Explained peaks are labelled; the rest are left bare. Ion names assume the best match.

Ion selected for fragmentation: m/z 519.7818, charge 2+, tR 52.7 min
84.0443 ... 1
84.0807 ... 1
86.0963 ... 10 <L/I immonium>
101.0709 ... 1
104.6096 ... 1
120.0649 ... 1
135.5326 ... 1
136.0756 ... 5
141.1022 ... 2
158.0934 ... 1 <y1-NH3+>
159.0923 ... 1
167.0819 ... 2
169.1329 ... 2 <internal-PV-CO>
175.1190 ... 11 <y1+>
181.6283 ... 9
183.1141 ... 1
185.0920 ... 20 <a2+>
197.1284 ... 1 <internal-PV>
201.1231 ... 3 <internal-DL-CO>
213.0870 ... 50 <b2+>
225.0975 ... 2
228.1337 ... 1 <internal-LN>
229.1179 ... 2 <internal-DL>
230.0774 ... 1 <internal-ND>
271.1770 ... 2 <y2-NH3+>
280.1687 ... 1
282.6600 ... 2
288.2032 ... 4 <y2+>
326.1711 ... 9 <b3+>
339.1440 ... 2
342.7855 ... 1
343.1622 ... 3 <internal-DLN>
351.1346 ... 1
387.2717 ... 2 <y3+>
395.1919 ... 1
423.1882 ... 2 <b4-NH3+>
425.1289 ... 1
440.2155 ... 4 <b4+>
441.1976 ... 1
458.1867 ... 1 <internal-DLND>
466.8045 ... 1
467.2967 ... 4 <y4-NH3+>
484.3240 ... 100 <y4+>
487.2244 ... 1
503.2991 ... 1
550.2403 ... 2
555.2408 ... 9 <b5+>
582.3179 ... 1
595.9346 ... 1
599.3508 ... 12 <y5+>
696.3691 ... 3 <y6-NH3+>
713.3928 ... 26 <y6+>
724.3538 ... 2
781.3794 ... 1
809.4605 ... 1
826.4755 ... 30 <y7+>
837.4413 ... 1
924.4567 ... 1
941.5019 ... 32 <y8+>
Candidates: {"PDLNDPVLR": 0.99}
PTMs: none
Chemical formula: C45H75N13O15
Theoretical neutral mass: 1037.5506 Da
Matched intensity: 86%
Source protein: Cytochrome b6-f complex subunit 4 (petD, P56774)
Location: 7-15
Species: Arabidopsis thaliana

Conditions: The sample was taken from Arabidopsis thaliana. Sample details: genotype: DCS1 overexpression (YFP tag); treatment: immunoprecipitation bait DCS1 (YFP tag). Enzyme: trypsin. Precursors were fragmented using HCD; instrument: Orbitrap Fusion.